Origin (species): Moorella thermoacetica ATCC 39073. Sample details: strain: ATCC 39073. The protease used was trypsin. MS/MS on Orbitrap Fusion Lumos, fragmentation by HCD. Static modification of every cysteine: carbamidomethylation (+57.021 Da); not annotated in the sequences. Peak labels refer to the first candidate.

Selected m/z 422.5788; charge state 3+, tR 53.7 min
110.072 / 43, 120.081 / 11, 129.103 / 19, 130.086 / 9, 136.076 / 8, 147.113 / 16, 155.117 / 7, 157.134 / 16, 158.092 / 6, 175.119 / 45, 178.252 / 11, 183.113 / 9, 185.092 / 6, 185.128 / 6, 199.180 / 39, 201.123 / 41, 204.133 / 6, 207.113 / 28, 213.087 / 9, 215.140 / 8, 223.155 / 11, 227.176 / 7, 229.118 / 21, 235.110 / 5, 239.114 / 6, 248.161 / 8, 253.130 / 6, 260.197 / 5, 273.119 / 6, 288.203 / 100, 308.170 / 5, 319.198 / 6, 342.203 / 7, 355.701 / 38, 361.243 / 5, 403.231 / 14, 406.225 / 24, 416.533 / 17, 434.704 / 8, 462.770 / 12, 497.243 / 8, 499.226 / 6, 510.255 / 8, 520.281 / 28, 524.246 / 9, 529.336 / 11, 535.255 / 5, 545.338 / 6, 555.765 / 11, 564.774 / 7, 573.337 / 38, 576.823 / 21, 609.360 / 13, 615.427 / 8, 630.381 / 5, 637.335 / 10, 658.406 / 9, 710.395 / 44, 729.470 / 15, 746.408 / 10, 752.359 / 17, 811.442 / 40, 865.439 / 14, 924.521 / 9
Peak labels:
m/z 110.072: H immonium
m/z 158.092: y1-NH3
m/z 175.119: y1
m/z 199.180: a2
m/z 201.123: int. LD-CO
m/z 215.140: int. LT
m/z 227.176: b2
m/z 229.118: int. LD
m/z 239.114: int. TH
m/z 288.203: y2
m/z 308.170: int. HK(+42.01)
m/z 342.203: b3
m/z 355.701: y5++
m/z 403.231: y3
m/z 406.225: y6++
m/z 462.770: y7++
m/z 520.281: y8++
m/z 524.246: int. THK(+42.01)D
m/z 573.337: y4
m/z 576.823: y9++
m/z 710.395: y5
m/z 811.442: y6
m/z 924.521: y7
Ranking:
  ILDLTHK(+42.01)DLR (90%)
Modifications: acetylation on K7
Monoisotopic mass: 1264.7139 Da
Backbone bonds with an ion: 9 of 9